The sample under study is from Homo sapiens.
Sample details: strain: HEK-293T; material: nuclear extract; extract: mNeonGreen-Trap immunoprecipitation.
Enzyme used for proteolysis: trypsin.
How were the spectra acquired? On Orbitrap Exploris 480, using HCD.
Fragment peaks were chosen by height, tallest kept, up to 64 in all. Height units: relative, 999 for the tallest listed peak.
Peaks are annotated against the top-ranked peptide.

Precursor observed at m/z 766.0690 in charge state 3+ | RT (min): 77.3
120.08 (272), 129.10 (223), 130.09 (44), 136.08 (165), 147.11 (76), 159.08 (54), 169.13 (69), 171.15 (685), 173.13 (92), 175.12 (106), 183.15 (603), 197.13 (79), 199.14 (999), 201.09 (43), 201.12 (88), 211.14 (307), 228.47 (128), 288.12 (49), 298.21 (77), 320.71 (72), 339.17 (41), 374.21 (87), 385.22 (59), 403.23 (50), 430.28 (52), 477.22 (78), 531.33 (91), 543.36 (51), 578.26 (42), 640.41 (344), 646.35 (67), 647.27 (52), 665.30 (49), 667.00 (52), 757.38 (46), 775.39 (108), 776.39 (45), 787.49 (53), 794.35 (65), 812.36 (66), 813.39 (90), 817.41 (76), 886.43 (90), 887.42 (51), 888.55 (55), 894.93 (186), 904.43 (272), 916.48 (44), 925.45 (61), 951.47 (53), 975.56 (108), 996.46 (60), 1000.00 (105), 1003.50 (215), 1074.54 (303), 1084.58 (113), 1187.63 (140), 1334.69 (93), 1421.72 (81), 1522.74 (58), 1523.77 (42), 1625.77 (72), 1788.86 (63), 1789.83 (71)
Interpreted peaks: 147.11 [y1] | 403.23 [y3] | 531.33 [y4] | 646.35 [y5] | 775.39 [y6] | 904.43 [y7] | 1003.50 [y8] | 1074.54 [y9] | 1187.63 [y10] | 1334.69 [y11] | 1421.72 [y12] | 1625.77 [y14] | 813.39 [y14++] | 1788.86 [y15] | 894.93 [y15++] | 951.47 [y16++] | 1000.00 [y17++] | 667.00 [y17+++] | 199.14 [b2] | 298.21 [b3] | 129.10 [y1-H2O] | 130.09 [y1-NH3] | 385.22 [y3-H2O] | 757.38 [y6-H2O] | 886.43 [y7-H2O] | 887.42 [y7-NH3] | 171.15 [a2] | 169.13 [int. VP-CO] | 183.15 [int. PI-CO] | 197.13 [int. VP] | 211.14 [int. PI] | 374.21 [int. PIY] | 477.22 [int. PIYC] | 578.26 [int. PIYCT] | 665.30 [int. PIYCTS] | 120.08 [immonium F] | 136.08 [immonium Y]
Possible peptides: {"VVVPIYCTSFLAVEEDKQQK": "99%"}
Molecular formula: C104H166N24O32S
Theoretical neutral mass: 2295.1821 Da
Error: +1.3 ppm
Residues the ladder does not order: C7-T8